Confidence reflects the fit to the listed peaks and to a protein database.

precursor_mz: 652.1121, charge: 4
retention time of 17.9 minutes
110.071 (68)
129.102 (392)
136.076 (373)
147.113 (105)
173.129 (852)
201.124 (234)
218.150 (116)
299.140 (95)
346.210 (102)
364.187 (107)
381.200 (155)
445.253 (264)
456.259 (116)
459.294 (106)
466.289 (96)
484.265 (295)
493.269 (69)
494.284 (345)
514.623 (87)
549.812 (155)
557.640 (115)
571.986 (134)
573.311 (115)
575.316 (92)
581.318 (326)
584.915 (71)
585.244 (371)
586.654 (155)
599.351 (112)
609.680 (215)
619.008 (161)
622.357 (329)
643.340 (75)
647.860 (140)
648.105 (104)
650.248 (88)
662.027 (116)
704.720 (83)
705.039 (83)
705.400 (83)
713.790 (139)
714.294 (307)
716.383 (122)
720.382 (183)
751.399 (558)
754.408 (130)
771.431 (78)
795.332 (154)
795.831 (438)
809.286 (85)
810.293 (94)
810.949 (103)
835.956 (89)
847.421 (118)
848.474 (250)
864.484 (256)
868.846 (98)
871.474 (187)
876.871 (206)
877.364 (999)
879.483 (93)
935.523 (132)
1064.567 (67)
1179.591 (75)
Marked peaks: y1 at 147.11; y2 at 218.15; y3 at 346.21; y4 at 459.29; y5 at 622.36; y6 at 751.40; y7 at 864.48; y8 at 935.52; y9 at 1064.57; y10 at 1179.59; y13++ at 754.41; y14++ at 810.95; y15++ at 879.48; y15+++ at 586.65; y18+++ at 704.72; b3 at 381.20; b4 at 494.28; b6 at 720.38; b7 at 848.47; b8++ at 493.27; b9++ at 549.81; b10++ at 599.35; b13++ at 771.43; b13+++ at 514.62; b14++ at 835.96; b14+++ at 557.64; b15++ at 871.47; b15+++ at 581.32; b16+++ at 619.01; b17+++ at 662.03; b18+++ at 716.38; y1-H2O at 129.10; y2-NH3 at 201.12; b8-H2O++ at 484.27; b12-NH3++ at 705.40; a4 at 466.29; precursor-NH3++++ at 647.86; imm. H at 110.07; imm. Y at 136.08; precursor-NH3++++ isotope at 648.11
Leading candidate: RSHIPEKHLVTKDEAIEYIQAK
How sure: 0.99
Modified residues: none
Chemical formula: C116H189N33O35
Calculated mass: 2604.4024 Da
Error: +6.5 ppm
Intensity explained: 56%
Bonds covered: 17 of 21
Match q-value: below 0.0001
Species: Methanococcus maripaludis
Neutral mass: 2604.419 Da

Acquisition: The study's record names Nitratidesulfovibrio vulgaris str. Hildenborough and Methanococcus maripaludis S2. Recorded for this sample: treatment: monoculture; material: whole cells; medium: CCMA medium, anaerobic, 37 °C; time: stationary phase. Digestion was done with trypsin. These are HCD spectra acquired on Orbitrap Exploris 480.